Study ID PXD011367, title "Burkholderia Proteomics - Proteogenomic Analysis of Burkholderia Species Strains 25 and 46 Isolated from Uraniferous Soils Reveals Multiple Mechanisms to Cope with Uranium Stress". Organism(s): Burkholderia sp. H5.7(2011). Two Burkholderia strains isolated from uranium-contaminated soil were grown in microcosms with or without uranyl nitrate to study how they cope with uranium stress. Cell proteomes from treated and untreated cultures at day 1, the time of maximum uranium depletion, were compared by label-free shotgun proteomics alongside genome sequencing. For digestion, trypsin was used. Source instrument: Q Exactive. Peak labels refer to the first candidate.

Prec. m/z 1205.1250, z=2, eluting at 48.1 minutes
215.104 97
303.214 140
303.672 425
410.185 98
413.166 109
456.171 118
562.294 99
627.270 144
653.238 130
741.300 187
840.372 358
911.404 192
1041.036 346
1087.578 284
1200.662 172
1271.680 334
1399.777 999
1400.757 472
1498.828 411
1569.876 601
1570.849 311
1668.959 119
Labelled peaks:
215.104,b2
303.214,y2
413.166,int PDEA
456.171,int NPDE
562.294,y5
653.238,b6-NH3
741.300,b7
840.372,b8
911.404,b9
1041.036,y21++
1087.578,y10
1200.662,y11
1399.777,y14
1498.828,y15
1569.876,y16
1668.959,y17
Putative peptide: DVNPDEAVAVGAAIQGQVLSGDRK (highly likely)
Precursor error: +2.4 ppm
Explained intensity: 71%
Backbone bonds with an ion: 10 of 23
Residues whose order the peaks leave open: D1-V2, P4-A7, G11-A13, Q15-L19, S20-D22, R23-K24